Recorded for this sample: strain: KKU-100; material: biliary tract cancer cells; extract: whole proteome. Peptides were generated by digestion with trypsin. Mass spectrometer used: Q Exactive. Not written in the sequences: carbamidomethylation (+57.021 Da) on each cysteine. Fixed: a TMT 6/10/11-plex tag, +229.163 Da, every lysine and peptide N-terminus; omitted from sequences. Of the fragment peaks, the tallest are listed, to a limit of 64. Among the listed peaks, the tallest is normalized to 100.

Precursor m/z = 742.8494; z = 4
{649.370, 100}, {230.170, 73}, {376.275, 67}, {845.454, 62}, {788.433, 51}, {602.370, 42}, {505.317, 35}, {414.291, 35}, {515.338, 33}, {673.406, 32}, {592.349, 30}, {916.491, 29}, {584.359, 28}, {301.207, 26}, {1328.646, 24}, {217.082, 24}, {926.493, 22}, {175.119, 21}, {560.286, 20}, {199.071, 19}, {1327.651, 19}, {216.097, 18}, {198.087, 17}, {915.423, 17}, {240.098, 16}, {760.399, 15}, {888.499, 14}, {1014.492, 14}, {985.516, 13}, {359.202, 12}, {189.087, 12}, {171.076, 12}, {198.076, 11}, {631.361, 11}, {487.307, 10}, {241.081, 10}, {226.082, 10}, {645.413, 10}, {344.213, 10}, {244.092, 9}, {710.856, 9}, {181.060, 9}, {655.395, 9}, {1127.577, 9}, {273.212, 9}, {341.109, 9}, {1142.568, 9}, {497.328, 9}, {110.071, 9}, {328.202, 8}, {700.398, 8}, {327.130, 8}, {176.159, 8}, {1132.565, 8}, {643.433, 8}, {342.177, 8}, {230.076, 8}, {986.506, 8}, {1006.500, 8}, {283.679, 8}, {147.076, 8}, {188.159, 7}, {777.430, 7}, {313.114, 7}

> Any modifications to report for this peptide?
No reportable modification.

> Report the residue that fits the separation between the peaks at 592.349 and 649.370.
Spacing 57.021 -> glycine (G), residue mass 57.021.

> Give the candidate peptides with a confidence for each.
ALTSADGASEEQSQNDEDNQGSEK, probability 0.99

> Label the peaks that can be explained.
y4 (649.37) | intact tag (230.17) | y1 (376.28) | b7 (845.45) | b6 (788.43) | b4 (602.37) | y2 (505.32) | b2 (414.29) | b3 (515.34) | b5 (673.41) | y3 (592.35) | b8 (916.49) | b4-H2O (584.36) | b1 (301.21) | int SE (217.08) | int SE-H2O (199.07) | int QS (216.10) | int QS-H2O (198.09) | y5-NH3 (760.40) | a8 (888.50) | b9-H2O (985.52) | int TS (189.09) | int TS-H2O (171.08) | y4-H2O (631.36) | y2-H2O (487.31) | a5 (645.41) | int ADG (244.09) | b5-H2O (655.40) | a1 (273.21) | b3-H2O (497.33) | b10 (1132.57) | int ND (230.08) | y7 (1006.50) | y5 (777.43)

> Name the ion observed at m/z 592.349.
m/z 592.349 is due to y3, that is, the last 3 residues (SEK), charge 1+.

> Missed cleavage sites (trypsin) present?
No missed sites.

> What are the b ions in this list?
b1, b2, b3, b4, b5, b6, b7, b8 and b10.

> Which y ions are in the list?
y1, y2, y3, y4, y5 and y7.